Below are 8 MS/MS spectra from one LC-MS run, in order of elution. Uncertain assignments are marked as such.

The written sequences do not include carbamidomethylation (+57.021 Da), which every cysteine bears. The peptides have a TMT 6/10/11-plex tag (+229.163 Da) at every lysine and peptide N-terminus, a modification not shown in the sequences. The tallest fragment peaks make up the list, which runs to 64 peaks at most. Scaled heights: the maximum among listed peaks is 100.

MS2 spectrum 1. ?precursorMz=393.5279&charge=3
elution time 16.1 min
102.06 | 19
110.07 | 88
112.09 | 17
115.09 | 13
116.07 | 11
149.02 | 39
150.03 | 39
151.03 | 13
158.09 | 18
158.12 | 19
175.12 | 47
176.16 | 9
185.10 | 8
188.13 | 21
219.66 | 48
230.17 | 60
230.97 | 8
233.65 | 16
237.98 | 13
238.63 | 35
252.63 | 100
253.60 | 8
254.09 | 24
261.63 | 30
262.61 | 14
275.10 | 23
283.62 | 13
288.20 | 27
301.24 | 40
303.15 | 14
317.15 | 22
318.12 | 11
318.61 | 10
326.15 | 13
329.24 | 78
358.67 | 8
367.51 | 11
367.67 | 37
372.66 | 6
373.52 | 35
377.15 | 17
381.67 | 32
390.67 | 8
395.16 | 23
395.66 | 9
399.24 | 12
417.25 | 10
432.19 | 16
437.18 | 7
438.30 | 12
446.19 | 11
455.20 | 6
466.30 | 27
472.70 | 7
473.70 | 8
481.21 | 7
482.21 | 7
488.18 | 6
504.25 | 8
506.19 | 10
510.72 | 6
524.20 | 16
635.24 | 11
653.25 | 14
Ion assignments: [(110.07, "H immonium"), (329.24, "b1"), (230.17, "tag ion"), (175.12, "y1"), (301.24, "a1"), (381.67, "b4++"), (288.20, "y2"), (466.30, "b2"), (102.06, "E immonium"), (158.09, "y1-NH3"), (112.09, "R-NH3 immonium"), (233.65, "b2++"), (283.62, "y4-H2O++"), (399.24, "y3-H2O"), (438.30, "a2"), (446.19, "b5++"), (417.25, "y3"), (437.18, "b5-H2O++"), (372.66, "b4-H2O++")]
Best match: VHEEEIR + a calcium ion in place of two protons (+37.947 Da) (site open)
Probability correct: 90%
Protein: Desmin (Des, P31001) | Residues: 241-247

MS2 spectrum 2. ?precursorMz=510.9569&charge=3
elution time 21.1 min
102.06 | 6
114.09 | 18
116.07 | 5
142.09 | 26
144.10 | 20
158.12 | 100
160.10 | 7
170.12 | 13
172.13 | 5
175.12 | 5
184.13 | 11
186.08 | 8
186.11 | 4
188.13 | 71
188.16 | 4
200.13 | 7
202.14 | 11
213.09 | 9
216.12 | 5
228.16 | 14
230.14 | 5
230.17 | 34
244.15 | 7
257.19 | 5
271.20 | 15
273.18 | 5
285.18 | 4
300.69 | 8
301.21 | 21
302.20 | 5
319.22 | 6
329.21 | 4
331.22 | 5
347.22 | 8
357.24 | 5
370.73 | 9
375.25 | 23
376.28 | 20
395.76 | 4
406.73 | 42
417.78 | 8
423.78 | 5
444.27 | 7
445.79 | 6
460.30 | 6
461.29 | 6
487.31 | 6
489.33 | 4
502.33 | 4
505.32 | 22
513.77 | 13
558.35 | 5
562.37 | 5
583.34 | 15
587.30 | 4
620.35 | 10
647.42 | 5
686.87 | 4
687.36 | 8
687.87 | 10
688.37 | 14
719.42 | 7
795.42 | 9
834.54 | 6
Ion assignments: [(406.73, "b5++"), (230.17, "tag ion"), (505.32, "y2"), (376.28, "y1"), (583.34, "b3-NH3"), (513.77, "b7++"), (620.35, "y3"), (795.42, "b5-NH3"), (300.69, "b3++"), (719.42, "y4"), (244.15, "y2-H2O++"), (444.27, "b2"), (102.06, "E immonium"), (487.31, "y2-H2O")]
Best match: AE[+14.0157]RPDVDEK
Probability correct: 90%
PTMs: methylation on E2 | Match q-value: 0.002 | Protein: Cytoplasmic dynein 1 heavy chain 1 (Dync1h1, Q9JHU4) | Residues: 3717-3725

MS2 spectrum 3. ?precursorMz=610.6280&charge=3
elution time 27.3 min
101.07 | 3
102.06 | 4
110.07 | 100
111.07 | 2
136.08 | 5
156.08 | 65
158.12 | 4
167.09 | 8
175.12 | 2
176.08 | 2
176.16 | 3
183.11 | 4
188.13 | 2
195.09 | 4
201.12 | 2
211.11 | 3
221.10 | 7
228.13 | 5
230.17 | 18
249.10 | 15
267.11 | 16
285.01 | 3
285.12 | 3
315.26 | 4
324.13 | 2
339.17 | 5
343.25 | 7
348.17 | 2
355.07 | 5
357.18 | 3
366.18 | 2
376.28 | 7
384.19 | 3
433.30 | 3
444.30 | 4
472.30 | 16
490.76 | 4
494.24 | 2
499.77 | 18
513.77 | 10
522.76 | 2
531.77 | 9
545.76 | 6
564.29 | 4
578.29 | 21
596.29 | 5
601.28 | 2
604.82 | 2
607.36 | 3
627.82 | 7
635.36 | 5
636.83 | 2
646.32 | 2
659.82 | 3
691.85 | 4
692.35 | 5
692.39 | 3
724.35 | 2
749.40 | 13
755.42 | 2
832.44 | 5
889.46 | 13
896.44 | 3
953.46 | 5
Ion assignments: [(110.07, "H immonium"), (156.08, "y1"), (230.17, "tag ion"), (267.11, "y2-H2O"), (472.30, "b2"), (889.46, "b7-CH4SO"), (749.40, "b5"), (167.09, "internal GH-CO"), (343.25, "b1"), (545.76, "b8++"), (339.17, "internal EVQ-H2O"), (953.46, "b7"), (635.36, "b3"), (228.13, "internal VQ"), (832.44, "b6-CH4SO"), (136.08, "Y immonium"), (195.09, "internal GH"), (102.06, "E immonium"), (315.26, "a1"), (444.30, "a2"), (357.18, "internal EVQ"), (659.82, "b10++"), (607.36, "a3"), (285.12, "y2"), (101.07, "Q immonium"), (896.44, "b6"), (384.19, "y3"), (692.39, "b4"), (366.18, "y3-H2O"), (494.24, "y4-H2O"), (601.28, "b9-H2O++"), (324.13, "internal GHE")]
Best match: LEYGGM[+15.9949]GHEVQVEH
Probability correct: 99%
PTMs: oxidation on M6 | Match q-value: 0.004 | Protein: Carboxymethylenebutenolidase homolog (Cmbl, Q8R1G2) | Residues: 16-29

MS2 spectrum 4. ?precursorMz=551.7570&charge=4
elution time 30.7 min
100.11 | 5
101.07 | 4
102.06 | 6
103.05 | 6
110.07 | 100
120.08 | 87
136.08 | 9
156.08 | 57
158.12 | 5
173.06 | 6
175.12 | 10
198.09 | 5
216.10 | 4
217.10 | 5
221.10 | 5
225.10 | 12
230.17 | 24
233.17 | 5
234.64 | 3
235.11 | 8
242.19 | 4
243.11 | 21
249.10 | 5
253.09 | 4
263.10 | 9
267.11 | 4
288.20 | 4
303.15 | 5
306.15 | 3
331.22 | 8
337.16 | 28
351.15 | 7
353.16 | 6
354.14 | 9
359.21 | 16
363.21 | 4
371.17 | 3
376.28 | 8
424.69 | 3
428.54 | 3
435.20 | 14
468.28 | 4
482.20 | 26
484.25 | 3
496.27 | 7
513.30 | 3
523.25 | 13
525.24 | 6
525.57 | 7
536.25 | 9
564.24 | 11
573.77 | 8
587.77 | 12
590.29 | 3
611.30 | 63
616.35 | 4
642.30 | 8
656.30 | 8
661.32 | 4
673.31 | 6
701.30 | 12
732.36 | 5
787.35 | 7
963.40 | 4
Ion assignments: [(110.07, "H immonium"), (120.08, "F immonium"), (611.30, "b3"), (156.08, "y1"), (230.17, "tag ion"), (243.11, "y2"), (359.21, "b1"), (435.20, "internal DYR"), (523.25, "b6++"), (587.77, "b7++"), (225.10, "y2-H2O"), (564.24, "internal YRDE"), (354.14, "y3-NH3"), (263.10, "internal FD"), (136.08, "Y immonium"), (331.22, "a1"), (235.11, "internal FD-CO"), (656.30, "b8++"), (496.27, "b2"), (787.35, "b10++"), (525.57, "b10+++ isotope"), (353.16, "y3-H2O"), (525.24, "b10+++"), (102.06, "E immonium"), (249.10, "internal EH-H2O"), (198.09, "internal QS-H2O"), (267.11, "internal EH"), (468.28, "a2"), (101.07, "Q immonium"), (253.09, "internal HD"), (216.10, "internal QS"), (306.15, "b3++"), (484.25, "y4"), (371.17, "y3")]
Best match: EHDYRDEHFDFIQSH
Probability correct: 99%
PTMs: only the fixed ones | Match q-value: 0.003 | Protein: Cytoplasmic dynein 1 light intermediate chain 1 (Dync1li1, Q8R1Q8) | Residues: 256-270

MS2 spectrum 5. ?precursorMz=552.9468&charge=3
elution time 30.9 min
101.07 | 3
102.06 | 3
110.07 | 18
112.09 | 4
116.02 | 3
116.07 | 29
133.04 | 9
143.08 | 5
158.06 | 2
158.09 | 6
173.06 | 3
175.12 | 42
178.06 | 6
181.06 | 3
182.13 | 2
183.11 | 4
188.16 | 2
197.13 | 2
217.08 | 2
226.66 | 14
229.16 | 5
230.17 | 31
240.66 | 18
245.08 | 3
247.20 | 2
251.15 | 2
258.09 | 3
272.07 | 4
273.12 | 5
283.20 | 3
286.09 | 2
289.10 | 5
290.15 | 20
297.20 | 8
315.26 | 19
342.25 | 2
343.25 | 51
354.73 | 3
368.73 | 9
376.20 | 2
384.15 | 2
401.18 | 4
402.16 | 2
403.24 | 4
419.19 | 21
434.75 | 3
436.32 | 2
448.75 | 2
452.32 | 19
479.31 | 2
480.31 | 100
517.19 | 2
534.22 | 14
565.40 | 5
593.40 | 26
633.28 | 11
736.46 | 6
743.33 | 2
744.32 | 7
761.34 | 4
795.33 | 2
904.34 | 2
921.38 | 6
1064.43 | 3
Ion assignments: [(480.31, "b2"), (343.25, "b1"), (175.12, "y1"), (230.17, "tag ion"), (593.40, "b3"), (419.19, "y3"), (290.15, "y2"), (315.26, "a1"), (452.32, "a2"), (110.07, "H immonium"), (240.66, "b2++"), (534.22, "y4"), (633.28, "y5"), (133.04, "C(cam) immonium"), (368.73, "b4++"), (297.20, "b3++"), (744.32, "y6-NH3"), (736.46, "b4"), (921.38, "y7"), (158.09, "y1-NH3"), (565.40, "a3"), (289.10, "internal CQ"), (273.12, "y2-NH3"), (112.09, "R-NH3 immonium"), (761.34, "y6"), (401.18, "y3-H2O"), (245.08, "internal DE"), (1064.43, "y8"), (101.07, "Q immonium"), (102.06, "E immonium"), (517.19, "y4-NH3"), (251.15, "internal HL"), (448.75, "b5++"), (904.34, "y7-NH3"), (402.16, "y3-NH3"), (217.08, "internal DE-CO"), (743.33, "y6-H2O")]
Best match: IHLE[+14.0157]CQVDEDR
Probability correct: 90%
PTMs: methylation on E4 | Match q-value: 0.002 | Protein: Titin (Ttn, A2ASS6) | Residues: 4549-4559

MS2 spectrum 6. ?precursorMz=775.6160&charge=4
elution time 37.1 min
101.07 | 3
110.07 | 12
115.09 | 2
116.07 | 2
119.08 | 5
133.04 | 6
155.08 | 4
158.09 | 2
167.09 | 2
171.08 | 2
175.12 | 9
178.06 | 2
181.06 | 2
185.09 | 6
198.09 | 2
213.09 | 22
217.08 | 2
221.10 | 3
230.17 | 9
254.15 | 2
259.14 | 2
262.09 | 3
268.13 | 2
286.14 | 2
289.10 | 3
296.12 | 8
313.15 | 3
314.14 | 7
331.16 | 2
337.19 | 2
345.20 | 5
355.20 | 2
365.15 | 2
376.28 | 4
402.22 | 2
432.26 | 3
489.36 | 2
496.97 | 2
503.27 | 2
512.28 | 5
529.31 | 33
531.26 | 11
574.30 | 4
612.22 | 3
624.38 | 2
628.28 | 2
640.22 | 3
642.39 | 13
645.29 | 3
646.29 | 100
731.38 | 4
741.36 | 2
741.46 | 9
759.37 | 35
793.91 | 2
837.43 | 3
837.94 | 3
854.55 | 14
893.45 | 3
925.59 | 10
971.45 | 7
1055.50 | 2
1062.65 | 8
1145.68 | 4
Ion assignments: [(646.29, "b4"), (759.37, "b5"), (529.31, "y5"), (213.09, "internal PD"), (854.55, "y8"), (642.39, "y6"), (110.07, "H immonium"), (531.26, "b3"), (925.59, "y9"), (741.46, "y7"), (175.12, "y1"), (230.17, "tag ion"), (1062.65, "y10"), (296.12, "internal PDT-H2O"), (971.45, "b7"), (314.14, "internal PDT"), (185.09, "internal PD-CO"), (133.04, "C(cam) immonium"), (345.20, "b1"), (512.28, "y5-NH3"), (155.08, "internal PG"), (1145.68, "y11-CH4SO"), (731.38, "a5"), (432.26, "y4"), (289.10, "internal CQ"), (101.07, "Q immonium"), (262.09, "internal TC"), (402.22, "b2"), (503.27, "a3"), (259.14, "y2-NH3"), (628.28, "b4-H2O"), (254.15, "internal PGV"), (355.20, "internal PGVT"), (158.09, "y1-NH3"), (624.38, "y6-H2O"), (217.08, "internal DT"), (741.36, "b5-H2O")]
Best match: DGEDLPDTCQSSCGHM[+15.9949]HALVLPGVTR via the M+2 peak
Probability correct: 90%
PTMs: oxidation on M16 | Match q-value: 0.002 | Protein: Obscurin-like protein 1 (Obsl1, D3YYU8) | Residues: 464-489

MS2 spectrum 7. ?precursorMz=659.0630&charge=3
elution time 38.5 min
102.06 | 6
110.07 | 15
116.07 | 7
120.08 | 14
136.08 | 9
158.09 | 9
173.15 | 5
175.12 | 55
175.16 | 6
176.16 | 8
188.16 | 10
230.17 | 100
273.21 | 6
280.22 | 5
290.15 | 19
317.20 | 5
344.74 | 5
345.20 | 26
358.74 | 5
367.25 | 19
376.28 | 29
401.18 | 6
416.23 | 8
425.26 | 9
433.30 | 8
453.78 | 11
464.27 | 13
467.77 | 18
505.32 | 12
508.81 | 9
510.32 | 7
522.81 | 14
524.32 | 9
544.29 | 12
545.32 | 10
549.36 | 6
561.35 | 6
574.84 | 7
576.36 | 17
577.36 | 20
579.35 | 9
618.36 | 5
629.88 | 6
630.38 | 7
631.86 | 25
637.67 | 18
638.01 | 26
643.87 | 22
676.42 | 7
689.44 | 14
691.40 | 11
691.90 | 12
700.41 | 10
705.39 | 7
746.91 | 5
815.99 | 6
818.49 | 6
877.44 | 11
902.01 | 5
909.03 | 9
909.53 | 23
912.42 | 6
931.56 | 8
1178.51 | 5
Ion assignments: [(230.17, "tag ion"), (376.28, "y1"), (345.20, "b1"), (643.87, "b7++"), (576.36, "y3"), (522.81, "b5++"), (689.44, "y4"), (544.29, "b3"), (505.32, "y2"), (691.90, "b8-NH3++"), (700.41, "b8++"), (579.35, "b6++"), (931.56, "y6"), (416.23, "b2"), (815.99, "y10++"), (818.49, "y5"), (102.06, "E immonium"), (317.20, "a1")]
Best match: DAQE[+14.0157]KLELAEK
Probability correct: 90%
PTMs: methylation on E4 | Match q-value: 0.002

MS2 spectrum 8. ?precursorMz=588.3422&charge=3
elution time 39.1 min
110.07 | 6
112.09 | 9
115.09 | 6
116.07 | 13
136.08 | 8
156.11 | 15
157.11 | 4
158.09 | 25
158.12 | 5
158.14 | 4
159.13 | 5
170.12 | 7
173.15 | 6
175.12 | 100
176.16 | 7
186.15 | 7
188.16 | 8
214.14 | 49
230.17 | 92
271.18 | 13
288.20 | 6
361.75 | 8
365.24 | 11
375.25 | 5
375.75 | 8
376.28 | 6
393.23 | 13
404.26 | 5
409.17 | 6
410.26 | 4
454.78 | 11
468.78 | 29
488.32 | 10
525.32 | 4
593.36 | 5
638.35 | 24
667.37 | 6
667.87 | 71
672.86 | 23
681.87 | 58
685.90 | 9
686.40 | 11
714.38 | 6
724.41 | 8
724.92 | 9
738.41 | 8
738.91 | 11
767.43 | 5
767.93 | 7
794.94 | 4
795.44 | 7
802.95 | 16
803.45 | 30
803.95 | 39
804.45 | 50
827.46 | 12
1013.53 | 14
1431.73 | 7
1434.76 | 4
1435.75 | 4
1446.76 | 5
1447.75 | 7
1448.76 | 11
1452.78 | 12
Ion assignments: [(175.12, "y1"), (230.17, "tag ion"), (681.87, "b8++"), (468.78, "b4++"), (158.09, "y1-NH3"), (638.35, "b7++"), (672.86, "b8-H2O++"), (1013.53, "y9"), (271.18, "y2-NH3"), (393.23, "b1"), (827.46, "y7"), (365.24, "a1"), (686.40, "y10++ isotope"), (738.91, "b9++ isotope"), (488.32, "y4"), (112.09, "R-NH3 immonium"), (685.90, "y10++"), (738.41, "b9++"), (136.08, "Y immonium"), (375.75, "b2++"), (714.38, "y6"), (288.20, "y2"), (404.26, "b3++"), (525.32, "b5++"), (157.11, "y1-H2O")]
Best match: YKGELD[-18.0106]ESLLR
Probability correct: 80%
Close rivals: YKGELDE[-18.0106]SLLR 10%
The site of the modification is ambiguous.
Protein: Myomesin-1 (Myom1, Q62234) | Residues: 353-363

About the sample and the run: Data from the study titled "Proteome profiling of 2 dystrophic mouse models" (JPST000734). The sample was taken from Mus musculus. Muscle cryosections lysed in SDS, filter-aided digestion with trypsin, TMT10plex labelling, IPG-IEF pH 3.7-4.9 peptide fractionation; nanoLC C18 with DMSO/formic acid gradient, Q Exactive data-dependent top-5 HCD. Digestion protease: trypsin. Tandem mass spectra were obtained on Q Exactive by means of HCD fragmentation.